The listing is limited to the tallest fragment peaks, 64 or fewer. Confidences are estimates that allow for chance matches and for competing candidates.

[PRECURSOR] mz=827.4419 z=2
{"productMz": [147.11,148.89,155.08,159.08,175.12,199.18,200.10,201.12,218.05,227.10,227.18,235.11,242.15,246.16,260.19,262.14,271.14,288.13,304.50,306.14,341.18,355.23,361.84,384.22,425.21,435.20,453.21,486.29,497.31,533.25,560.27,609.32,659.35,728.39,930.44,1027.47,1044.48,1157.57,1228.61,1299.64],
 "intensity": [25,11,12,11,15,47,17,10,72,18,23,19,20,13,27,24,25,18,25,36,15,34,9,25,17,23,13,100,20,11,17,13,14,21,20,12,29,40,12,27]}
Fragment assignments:
  147.11 y1
  260.19 y2
  486.29 y4
  728.39 y7
  930.44 y9
  1044.48 y10
  1157.57 y11
  1228.61 y12
  1299.64 y13
  227.18 b2
  355.23 b3
  497.31 b5
  1027.47 y10-NH3
  199.18 a2
  200.10 internal QA
  227.10 internal PE
  242.15 internal IQ
  271.14 internal QAA
  384.22 internal IQAA
Hits:
* IIQAAINSDGGQPEIK (99%)
Error: -2.5 ppm
Bond coverage: 10 of 15
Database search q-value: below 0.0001
Protein: Histone-lysine N-methyltransferase 2A (KMT2A, Q03164)
Organism: Homo sapiens

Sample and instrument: Taxonomy: Homo sapiens. Sample conditions: material: cells; extract: streptavidin pull-down of biotinylated proteins. The protease used was trypsin. The peptides were measured on Q Exactive HF. Processing: isotope clusters collapsed and converted to charge 1; other peaks left as measured.